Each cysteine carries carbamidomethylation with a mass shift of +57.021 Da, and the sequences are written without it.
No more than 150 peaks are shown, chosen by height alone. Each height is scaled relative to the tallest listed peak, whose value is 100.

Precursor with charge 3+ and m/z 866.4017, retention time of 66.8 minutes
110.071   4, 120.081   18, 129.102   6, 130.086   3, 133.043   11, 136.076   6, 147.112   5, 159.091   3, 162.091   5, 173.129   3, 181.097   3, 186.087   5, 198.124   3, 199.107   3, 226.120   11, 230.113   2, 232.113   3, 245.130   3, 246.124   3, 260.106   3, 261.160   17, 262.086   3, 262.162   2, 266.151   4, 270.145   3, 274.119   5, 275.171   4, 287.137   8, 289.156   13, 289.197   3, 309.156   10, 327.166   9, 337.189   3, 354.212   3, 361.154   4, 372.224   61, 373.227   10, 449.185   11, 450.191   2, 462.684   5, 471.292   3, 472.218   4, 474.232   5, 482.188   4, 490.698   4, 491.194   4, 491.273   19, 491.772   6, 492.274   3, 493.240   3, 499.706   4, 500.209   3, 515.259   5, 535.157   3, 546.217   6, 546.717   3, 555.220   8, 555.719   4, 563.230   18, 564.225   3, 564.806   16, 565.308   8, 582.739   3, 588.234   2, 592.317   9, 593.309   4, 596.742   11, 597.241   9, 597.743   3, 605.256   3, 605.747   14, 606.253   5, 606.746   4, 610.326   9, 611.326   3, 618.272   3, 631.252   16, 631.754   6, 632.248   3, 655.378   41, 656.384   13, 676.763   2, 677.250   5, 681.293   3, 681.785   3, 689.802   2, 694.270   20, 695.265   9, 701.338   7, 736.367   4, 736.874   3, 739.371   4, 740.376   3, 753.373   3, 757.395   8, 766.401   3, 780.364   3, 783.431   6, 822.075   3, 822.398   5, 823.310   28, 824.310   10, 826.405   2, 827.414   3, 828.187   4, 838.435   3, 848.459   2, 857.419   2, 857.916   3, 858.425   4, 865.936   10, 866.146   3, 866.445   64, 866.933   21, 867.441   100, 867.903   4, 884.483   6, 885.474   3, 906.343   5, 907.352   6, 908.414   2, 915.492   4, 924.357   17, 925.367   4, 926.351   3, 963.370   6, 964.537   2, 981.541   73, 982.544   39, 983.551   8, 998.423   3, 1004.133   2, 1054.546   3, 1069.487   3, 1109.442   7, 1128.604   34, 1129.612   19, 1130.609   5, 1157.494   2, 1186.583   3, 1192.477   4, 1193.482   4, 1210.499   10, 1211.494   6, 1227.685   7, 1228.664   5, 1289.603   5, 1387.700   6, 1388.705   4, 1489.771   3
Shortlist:
* [Delta:H(2)C(2)]-VYCNMETGQTCVFPTQPSVPQK | 85%
Monoisotopic mass: 2596.1760 Da
Mass error: +2.8 ppm
Explained intensity: 58%
From protein: Collagen alpha-1(I) chain (Col1a1, P11087)
Residues: 1278-1299
Taxon: Mus musculus
Neutral mass: 2596.183 Da
Peak annotations:
Imm-F 120.081
y1-H2O 129.102
y1-NH3 130.086
Imm-C(cam) 133.043
Imm-Y 136.076
y1 147.112
PT-H2O internal 181.097
GQ internal 186.087
QP-CO internal 198.124
PT internal 199.107
QP internal 226.120
QT internal 230.113
CV-CO internal 232.113
FP internal 245.130
CV internal 260.106
a2 261.160
TC internal 262.086
a2 13C 262.162
y2 275.171
TGQ internal 287.137
b2 289.156
PTQ-H2O internal 309.156
PTQ internal 327.166
y3-H2O 354.212
TCV internal 361.154
y3 372.224
y3 13C 373.227
b3 449.185
b3 13C 450.191
y4 471.292
FPTQ internal 474.232
y9++ 491.273
y9++ 13C 491.772
y9++ 13C2 492.274
b4 563.230
y10++ 564.806
y10++ 13C 565.308
y6 655.378
y6 13C 656.384
b5-NH3 677.250
b5 694.270
y13-NH3++ 736.367
y13-NH3++ 13C 736.874
y7-NH3 766.401
y7 783.431
b6 823.310
b6 13C 824.310
y8 884.483
b7-H2O 906.343
b7 924.357
b7 13C 925.367
b8-H2O 963.370
y9 981.541
y9 13C 982.544
y9 13C2 983.551
b9 1109.442
y10 1128.604
y10 13C 1129.612
y10 13C2 1130.609
b10-H2O 1192.477
b10-H2O 13C 1193.482
b10 1210.499
b10 13C 1211.494
y11 1227.685
y12 1387.700
y12 13C 1388.705

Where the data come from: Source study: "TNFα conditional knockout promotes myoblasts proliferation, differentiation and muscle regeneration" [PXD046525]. Source organism: Mus musculus. Experimental condition: material: primary myoblasts; genotype: floxed control (Tnf flox); time: 2 days differentiation; extract: nuclear protein fraction. Protease for the digest: trypsin. Precursors were fragmented using HCD; instrument: Orbitrap Exploris 480.